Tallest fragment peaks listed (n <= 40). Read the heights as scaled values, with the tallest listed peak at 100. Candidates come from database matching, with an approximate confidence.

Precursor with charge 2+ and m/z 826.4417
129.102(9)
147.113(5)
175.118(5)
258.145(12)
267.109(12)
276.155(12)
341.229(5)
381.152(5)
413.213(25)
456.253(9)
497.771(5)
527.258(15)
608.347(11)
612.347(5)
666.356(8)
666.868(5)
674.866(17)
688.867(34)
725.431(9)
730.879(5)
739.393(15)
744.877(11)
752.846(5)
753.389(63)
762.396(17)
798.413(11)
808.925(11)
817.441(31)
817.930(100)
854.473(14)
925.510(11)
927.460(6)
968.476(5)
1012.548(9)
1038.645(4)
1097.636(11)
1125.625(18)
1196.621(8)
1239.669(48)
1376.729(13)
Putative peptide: AIRDGVIEASINHEK (prob. 99%)
Formula: C70H118N22O24
Backbone bonds with an ion: 11 of 14
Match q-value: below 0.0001
Neutral mass: 1650.869 Da
Order not shown by the fragments: A1-R3, G5-V6
Peak labels: 817.930 (prec-NH3^2+), 753.389 (b14^2+), 1239.669 (b12), 688.867 (b13^2+), 817.441 (prec-H2O^2+), 413.213 (y3), 1125.625 (b11), 527.258 (y4), 854.473 (b8), 1376.729 (b13), 258.145 (y2-H2O), 276.155 (y2), 267.109 (int HE), 744.877 (b14-NH3^2+), 798.413 (y7), 1097.636 (a11), 925.510 (b9), 456.253 (b4), 129.102 (y1-H2O), 1012.548 (b10), 725.431 (b7), 1196.621 (y11), 927.460 (y8), 612.347 (b6), 341.229 (b3), 497.771 (b10-H2O^2+), 147.113 (y1), 381.152 (int NHE)

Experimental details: Species listed for the study: Homo sapiens and Mus musculus. Digestion of the proteins employed trypsin. What were the spectra measured on? Q Exactive.